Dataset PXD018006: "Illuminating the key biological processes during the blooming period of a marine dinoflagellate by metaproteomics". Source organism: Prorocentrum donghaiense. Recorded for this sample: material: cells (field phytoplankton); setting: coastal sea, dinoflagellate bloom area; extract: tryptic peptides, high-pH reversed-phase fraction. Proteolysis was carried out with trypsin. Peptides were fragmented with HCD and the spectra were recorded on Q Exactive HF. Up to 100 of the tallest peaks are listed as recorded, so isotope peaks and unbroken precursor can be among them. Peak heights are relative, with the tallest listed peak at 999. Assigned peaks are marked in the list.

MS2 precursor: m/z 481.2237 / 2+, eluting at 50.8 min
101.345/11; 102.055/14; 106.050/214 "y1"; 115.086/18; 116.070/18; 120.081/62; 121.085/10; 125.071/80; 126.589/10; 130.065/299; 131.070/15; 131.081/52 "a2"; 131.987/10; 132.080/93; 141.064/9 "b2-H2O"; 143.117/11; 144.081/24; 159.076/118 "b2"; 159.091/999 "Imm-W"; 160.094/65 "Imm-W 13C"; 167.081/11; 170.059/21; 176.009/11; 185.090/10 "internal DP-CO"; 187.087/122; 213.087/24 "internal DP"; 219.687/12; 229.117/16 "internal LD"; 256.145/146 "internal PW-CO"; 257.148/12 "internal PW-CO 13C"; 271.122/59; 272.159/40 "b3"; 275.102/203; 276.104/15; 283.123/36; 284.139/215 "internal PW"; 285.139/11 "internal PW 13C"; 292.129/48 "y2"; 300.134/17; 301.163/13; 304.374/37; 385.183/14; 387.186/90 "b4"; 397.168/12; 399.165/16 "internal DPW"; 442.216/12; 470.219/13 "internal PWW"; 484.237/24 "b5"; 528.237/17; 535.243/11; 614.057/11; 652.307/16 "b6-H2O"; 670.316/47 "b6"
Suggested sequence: TGLDPWWS
Posterior probability: 99%
Elemental formula: C46H60N10O13 | Monoisotopic mass: 960.4341 Da | Bonds covered: 6 of 7 | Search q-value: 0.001 | Neutral mass: 960.433 Da | Order taken from the database: T1-G2